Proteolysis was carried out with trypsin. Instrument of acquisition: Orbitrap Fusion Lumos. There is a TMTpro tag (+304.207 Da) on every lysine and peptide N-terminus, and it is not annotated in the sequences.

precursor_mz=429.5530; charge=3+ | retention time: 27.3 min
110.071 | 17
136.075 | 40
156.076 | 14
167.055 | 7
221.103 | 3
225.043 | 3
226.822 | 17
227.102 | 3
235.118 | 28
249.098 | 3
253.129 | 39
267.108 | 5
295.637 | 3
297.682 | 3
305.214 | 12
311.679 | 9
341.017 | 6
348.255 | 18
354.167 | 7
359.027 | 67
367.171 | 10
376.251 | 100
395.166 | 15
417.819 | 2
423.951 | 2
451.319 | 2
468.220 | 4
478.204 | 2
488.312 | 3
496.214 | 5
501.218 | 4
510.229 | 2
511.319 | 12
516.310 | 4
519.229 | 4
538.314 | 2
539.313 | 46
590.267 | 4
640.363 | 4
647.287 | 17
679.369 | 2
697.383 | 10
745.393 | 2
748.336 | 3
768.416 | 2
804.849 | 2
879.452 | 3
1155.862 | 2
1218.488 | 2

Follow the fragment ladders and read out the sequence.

The precursor at m/z 429.5530, charge 3+, has a neutral mass of 1285.637 Da.

y ions: C-terminus first, starting mass water plus a proton (19.018):
y1 156.076: +137.058 = H
y2 253.129: +97.053 = P
y4 519.229: +266.100 = a gap that may be E + H (this step gives no order)
y5 590.267: +71.038 = A
y6 647.287: +57.020 = G
y7 748.336: +101.049 = T
The last y ion falls 538.31 short of MH+, which corresponds to a gap that may be A + Y, or F + S, or H + P, after taking off the terminal +304.21 (this step gives no order)

b series (read from the N-terminus; start 1.007, a proton):
b1 376.251: +375.244 = A with the terminal +304.21
b2 539.313: +163.062 = Y
b3 640.363: +101.050 = T
b4 697.383: +57.020 = G
b5 768.416: +71.033 = A

Sequence with mass gaps: AYTGA[266.100]PH.

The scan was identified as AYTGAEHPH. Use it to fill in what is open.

266.100 = EH (calculated 266.102)
Its calculated mass is 1285.638 Da, and the precursor gives 1285.637.

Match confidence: confident, 99%
Peak labels:
376.25 → b1
539.31 → b2
136.08 → Imm-Y
253.13 → y2
235.12 → y2-H2O
348.26 → a1
647.29 → y6
110.07 → Imm-H
395.17 → internal-GAEH
156.08 → y1
511.32 → a2
305.21 → cleaved tag
697.38 → b4
267.11 → internal-EH
501.22 → y4-H2O
590.27 → y5
519.23 → y4
640.36 → b3
748.34 → y7
249.10 → internal-EH-H2O
879.45 → b6-H2O
295.64 → y5++
768.42 → b5
679.37 → b4-H2O